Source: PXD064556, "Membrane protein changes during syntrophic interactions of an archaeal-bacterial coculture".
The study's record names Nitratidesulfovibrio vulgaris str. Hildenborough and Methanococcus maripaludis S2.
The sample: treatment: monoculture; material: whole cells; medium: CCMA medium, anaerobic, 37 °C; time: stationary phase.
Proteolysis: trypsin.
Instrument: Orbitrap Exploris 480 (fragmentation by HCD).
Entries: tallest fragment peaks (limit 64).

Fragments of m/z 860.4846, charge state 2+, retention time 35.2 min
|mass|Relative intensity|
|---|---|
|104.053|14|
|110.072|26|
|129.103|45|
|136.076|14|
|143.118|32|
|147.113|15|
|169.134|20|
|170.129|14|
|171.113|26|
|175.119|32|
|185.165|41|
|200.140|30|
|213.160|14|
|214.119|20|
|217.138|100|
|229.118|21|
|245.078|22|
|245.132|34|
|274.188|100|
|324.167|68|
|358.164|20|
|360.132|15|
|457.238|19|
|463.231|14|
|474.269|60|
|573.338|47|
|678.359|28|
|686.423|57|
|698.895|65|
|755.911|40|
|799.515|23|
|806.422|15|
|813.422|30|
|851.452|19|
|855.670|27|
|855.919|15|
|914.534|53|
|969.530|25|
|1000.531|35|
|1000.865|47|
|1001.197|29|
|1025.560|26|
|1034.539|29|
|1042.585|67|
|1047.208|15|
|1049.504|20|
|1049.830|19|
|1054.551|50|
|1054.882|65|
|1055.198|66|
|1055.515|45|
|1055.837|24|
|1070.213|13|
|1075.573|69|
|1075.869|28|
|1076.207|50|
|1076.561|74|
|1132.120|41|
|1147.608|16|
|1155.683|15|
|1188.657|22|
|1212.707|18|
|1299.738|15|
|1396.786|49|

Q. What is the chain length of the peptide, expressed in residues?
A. Residues: 16.

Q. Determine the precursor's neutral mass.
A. By the relation M = (m/z − 1.00728) × 2, M is 1718.955 Da.

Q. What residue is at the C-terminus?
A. K = lysine.

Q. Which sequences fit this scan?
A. GLH(+15.99)PSGLQDILVNNVK
Confidence: 90%
Competing matches: n/a

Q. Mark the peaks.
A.
147.113: y1
474.269: y4
573.338: y5
686.423: y6
799.515: y7
914.534: y8
1042.585: y9
1155.683: y10
1212.707: y11
1299.738: y12
1396.786: y13
698.895: y13^2
171.113: b2
324.167: b3
678.359: b7
806.422: b8
1034.539: b10
1147.608: b11
129.103: y1-H2O
457.238: y4-NH3
1025.560: y9-NH3
143.118: a2
110.072: immonium H

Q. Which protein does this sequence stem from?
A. Large ribosomal subunit protein eL32 (rpl32e, Q6LXD6, Methanococcus maripaludis), residues 69 to 84.

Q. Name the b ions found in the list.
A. b2, b3, b7, b8, b10 and b11.

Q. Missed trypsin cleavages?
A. No.

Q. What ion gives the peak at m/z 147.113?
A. The peak at m/z 147.113 is the ion y1, which here means the last residue (K), charge 1+.